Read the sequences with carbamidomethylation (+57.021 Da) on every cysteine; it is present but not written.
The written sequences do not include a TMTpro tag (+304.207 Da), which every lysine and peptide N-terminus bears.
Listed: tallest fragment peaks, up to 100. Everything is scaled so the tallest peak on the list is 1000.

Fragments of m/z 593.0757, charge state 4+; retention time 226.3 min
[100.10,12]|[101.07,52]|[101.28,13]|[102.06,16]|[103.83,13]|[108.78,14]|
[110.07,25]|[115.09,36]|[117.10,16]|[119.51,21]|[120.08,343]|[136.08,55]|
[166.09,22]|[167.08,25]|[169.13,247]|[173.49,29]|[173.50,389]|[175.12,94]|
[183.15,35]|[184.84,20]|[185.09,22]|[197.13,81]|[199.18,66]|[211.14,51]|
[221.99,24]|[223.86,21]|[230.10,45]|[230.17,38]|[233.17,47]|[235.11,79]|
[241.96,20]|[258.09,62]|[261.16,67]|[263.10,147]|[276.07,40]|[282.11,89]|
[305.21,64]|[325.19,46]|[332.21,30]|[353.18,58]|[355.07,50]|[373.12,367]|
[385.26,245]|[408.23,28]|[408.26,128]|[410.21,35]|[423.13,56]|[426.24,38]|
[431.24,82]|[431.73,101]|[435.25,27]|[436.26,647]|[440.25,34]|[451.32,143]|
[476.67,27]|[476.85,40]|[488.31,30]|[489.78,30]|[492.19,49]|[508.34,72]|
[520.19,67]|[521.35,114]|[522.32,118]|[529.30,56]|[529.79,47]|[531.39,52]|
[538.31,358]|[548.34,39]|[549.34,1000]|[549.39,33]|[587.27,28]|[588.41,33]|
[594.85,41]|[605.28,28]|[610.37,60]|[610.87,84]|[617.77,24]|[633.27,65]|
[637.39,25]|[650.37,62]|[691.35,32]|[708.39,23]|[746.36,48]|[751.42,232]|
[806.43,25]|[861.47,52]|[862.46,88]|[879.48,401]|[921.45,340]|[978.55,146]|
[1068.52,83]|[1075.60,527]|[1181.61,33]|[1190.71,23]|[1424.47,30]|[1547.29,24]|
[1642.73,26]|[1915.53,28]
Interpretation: MIPCDFLIPVQTQHPIR
P(correct): 99%
Calculated monoisotopic mass: 2368.2720 Da
Cleavages seen: 15 of 16
Residues the ladder does not order: P15-I16
Matched peaks: 101.07 -> immonium Q | 110.07 -> immonium H | 120.08 -> immonium F | 169.13 -> internal-PV-CO | 175.12 -> y1 | 183.15 -> internal-IP-CO | 197.13 -> internal-PV | 211.14 -> internal-IP | 230.10 -> internal-PC-CO | 233.17 -> internal-FL-CO | 235.11 -> internal-DF-CO | 258.09 -> internal-PC | 261.16 -> internal-FL | 263.10 -> internal-DF | 276.07 -> internal-CD | 305.21 -> cleaved tag | 325.19 -> internal-PVQ | 373.12 -> internal-PCD | 385.26 -> y3 | 408.26 -> a1 | 423.13 -> internal-CDF | 426.24 -> internal-PVQT | 431.24 -> y7-H2O++ | 431.73 -> y7-NH3++ | 436.26 -> b1 | 440.25 -> y7++ | 489.78 -> y8++ | 520.19 -> internal-PCDF | 521.35 -> a2 | 522.32 -> y4 | 529.30 -> y9-H2O++ | 529.79 -> y9-NH3++ | 538.31 -> y9++ | 549.34 -> b2 | 594.85 -> y10++ | 633.27 -> internal-PCDFL | 650.37 -> y5 | 691.35 -> internal-PVQTQH | 746.36 -> internal-PCDFLI | 751.42 -> y6 | 806.43 -> b4 | 861.47 -> y7-H2O | 862.46 -> y14++ | 879.48 -> y7 | 921.45 -> b5 | 978.55 -> y8 | 1068.52 -> b6 | 1075.60 -> y9 | 1181.61 -> b7

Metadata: organism=Mus musculus. The proteins were cleaved with trypsin. MS instrument: Orbitrap Fusion | fragmentation: HCD.